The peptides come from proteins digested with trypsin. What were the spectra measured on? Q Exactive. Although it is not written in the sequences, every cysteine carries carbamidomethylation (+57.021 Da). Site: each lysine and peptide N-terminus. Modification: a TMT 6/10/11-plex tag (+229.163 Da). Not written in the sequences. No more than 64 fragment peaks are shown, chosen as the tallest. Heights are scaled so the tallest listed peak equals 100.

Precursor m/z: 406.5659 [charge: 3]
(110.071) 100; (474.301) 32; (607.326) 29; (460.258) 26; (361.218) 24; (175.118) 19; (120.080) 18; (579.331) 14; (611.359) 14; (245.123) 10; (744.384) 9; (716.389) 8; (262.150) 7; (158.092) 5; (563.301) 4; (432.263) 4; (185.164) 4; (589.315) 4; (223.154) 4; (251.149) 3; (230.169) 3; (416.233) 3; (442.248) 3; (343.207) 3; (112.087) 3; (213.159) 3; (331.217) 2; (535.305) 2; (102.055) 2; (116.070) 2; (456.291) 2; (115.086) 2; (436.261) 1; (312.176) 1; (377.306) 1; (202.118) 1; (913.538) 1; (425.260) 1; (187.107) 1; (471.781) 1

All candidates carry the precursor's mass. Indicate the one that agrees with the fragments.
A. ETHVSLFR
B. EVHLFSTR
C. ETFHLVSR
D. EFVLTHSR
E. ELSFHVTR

C
Matched b and y ions per candidate: 2 for A, 2 for B, 8 for C, 2 for D and 1 for E.

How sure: near certain
What each peak is:
y1: 175.118
y2: 262.150
y3: 361.218
y4: 474.301
y5: 611.359
b2: 460.258
b3: 607.326
b4: 744.384
y1-NH3: 158.092
y2-NH3: 245.123
y3-H2O: 343.207
y4-H2O: 456.291
b2-H2O: 442.248
b3-H2O: 589.315
a1: 331.217
a2: 432.263
a3: 579.331
a4: 716.389
LV-CO internal: 185.164
VS internal: 187.107
LV internal: 213.159
HL-CO internal: 223.154
HL internal: 251.149
immonium E: 102.055
immonium H: 110.071
immonium R-NH3: 112.087
immonium F: 120.080
intact tag: 230.169